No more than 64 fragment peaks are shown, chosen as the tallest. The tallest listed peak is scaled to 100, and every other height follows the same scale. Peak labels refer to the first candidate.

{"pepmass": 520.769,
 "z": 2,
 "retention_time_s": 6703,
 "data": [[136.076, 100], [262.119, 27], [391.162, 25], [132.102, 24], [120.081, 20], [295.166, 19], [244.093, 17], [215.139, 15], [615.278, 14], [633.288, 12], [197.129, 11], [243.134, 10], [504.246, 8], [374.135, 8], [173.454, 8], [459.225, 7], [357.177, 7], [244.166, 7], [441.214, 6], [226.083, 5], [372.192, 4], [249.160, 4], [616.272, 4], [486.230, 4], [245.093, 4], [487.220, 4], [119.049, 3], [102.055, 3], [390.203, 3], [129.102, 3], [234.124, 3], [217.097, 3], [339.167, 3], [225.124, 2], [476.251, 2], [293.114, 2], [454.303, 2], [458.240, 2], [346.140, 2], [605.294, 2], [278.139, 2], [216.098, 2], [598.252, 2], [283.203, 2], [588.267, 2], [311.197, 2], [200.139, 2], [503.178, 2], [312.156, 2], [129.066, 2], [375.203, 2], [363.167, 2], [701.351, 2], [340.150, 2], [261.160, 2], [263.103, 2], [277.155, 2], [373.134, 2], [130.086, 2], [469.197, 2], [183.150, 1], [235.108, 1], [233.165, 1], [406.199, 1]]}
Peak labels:
136.076,immonium Y
262.119,int(FN)
391.162,int(FNE)
132.102,y1
120.081,immonium F
295.166,y2
244.093,int(NE)
215.139,a2
615.278,b5-H2O
633.288,b5
243.134,b2
504.246,b4
357.177,int(NEI)
226.083,int(NE-H2O)
372.192,b3-H2O
486.230,b4-H2O
487.220,b4-NH3
102.055,a1
390.203,b3
234.124,int(FN-CO)
339.167,int(NEI-H2O)
225.124,b2-H2O
476.251,a4
605.294,a5
216.098,int(NE-CO)
375.203,int(IFN)
261.160,int(IF)
277.155,y2-H2O
233.165,int(IF-CO)
406.199,int(EIY)
Candidates:
#1 EIFNEIYL: 50%
#2 EIFNELYL: 50%
The sequence fits with Ile and with Leu.
Measured neutral mass: 1039.523 Da

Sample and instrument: Sample organism: Fusobacterium nucleatum subsp. nucleatum ATCC 23726. Sample conditions: strain: ATCC 23726; material: cells; genome: NZ_CP028109.1. Digest: trypsin. Precursors were fragmented using HCD; instrument: Orbitrap Fusion.